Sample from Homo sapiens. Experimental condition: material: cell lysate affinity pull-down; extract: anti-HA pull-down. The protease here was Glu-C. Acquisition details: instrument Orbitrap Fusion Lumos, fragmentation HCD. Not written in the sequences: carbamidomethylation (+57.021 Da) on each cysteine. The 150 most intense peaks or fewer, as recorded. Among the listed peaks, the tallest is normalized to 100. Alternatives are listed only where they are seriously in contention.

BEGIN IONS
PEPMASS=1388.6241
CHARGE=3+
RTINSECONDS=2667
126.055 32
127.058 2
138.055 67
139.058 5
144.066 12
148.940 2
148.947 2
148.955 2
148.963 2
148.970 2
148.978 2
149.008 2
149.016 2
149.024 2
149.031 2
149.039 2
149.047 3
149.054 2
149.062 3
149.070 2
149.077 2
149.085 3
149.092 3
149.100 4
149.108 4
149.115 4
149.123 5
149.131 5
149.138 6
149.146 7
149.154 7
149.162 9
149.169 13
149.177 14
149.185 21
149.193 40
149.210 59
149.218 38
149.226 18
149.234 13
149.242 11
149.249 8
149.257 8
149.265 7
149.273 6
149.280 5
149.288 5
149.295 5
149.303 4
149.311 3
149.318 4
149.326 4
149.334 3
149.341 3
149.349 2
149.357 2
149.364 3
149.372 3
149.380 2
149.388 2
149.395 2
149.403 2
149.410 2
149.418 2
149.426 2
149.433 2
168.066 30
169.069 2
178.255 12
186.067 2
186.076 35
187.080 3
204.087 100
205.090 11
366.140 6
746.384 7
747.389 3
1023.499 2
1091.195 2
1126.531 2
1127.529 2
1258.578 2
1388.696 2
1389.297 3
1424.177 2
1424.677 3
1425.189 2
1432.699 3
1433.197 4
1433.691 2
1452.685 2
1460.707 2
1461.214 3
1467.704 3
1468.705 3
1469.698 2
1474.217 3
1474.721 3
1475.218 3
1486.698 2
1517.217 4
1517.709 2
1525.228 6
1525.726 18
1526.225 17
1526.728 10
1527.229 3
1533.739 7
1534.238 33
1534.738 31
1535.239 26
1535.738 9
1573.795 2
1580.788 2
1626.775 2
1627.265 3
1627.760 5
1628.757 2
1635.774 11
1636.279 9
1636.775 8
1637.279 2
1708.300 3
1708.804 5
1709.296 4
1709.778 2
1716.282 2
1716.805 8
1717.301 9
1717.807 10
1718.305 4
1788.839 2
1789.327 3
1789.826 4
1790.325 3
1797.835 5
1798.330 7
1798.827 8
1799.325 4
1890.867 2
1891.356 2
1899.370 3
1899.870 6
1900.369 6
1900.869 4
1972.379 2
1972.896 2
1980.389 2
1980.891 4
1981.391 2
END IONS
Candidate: none found